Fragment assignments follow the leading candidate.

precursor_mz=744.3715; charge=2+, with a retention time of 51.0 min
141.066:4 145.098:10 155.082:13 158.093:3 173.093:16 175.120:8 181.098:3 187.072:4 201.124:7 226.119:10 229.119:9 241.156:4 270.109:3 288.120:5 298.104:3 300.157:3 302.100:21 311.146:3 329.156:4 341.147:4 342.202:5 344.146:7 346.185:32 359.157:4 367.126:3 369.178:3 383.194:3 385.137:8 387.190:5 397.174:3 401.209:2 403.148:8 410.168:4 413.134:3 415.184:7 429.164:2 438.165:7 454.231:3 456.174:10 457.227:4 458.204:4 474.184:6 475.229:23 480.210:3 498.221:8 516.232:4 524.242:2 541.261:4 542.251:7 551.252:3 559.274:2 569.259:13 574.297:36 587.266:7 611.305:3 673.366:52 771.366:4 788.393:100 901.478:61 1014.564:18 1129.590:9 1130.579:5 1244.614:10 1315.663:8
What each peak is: y1 +R at 175.12, y3 +GN at 346.19, y4 +E at 475.23, y5 +V at 574.30, y6 +V at 673.37, y7 +D at 788.39, y8 +I at 901.48, y9 +L at 1014.56, y10 +D at 1129.59, y11 +D at 1244.61, y12 +A at 1315.66, b2 +AT at 173.09, b4 +AD at 359.16, b5 +D at 474.18, b6 +L at 587.27, y1-NH3 at 158.09, y3-NH3 at 329.16, y4-NH3 at 458.20, y7-NH3 at 771.37, b2-H2O at 155.08, b3-H2O at 226.12, b4-H2O at 341.15, b5-H2O at 456.17, b6-H2O at 569.26, a2 at 145.10, a6 at 559.27, int. AD at 187.07, int. DL-CO at 201.12, int. DL at 229.12, int. TAD-H2O at 270.11, int. TAD at 288.12, int. ADD at 302.10, int. DLI at 342.20, int. DDL at 344.15, int. TADD at 403.15, int. ADDL at 415.18
Possible identities:
1) ATADDLIDVVEGNR, 0.99
Molecular formula: C61H102N18O25
Monoisotopic mass: 1486.7264 Da
Error: +1.4 ppm
Share of listed intensity explained: 84%
Species: Homo sapiens

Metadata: Organism of origin: Homo sapiens. Frag. method: HCD.